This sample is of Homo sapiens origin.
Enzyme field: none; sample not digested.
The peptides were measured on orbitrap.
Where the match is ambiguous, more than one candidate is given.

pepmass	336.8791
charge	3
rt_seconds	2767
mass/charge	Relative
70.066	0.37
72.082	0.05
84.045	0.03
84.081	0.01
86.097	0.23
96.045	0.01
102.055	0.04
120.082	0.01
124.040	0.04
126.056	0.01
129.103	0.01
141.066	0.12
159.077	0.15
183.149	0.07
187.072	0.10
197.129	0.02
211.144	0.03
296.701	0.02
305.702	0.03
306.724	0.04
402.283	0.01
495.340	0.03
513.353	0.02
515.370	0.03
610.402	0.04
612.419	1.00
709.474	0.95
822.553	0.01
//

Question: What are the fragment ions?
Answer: 402.28 y3 +RKV; 515.37 y4 +I; 612.42 y5 +P; 709.47 y6 +P; 822.55 y7 +L; 187.07 b2 +GE; 159.08 a2; 183.15 int(LP-CO); 211.14 int(LP); 495.34 int(PIRK); 70.07 Imm-P; 72.08 Imm-V; 84.05 Imm-E-H2O; 84.08 Imm-K-NH3; 86.10 Imm-L/I; 102.06 Imm-E

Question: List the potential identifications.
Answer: GELPPIRKV
Probability correct: 99%
Lower-ranked matches: none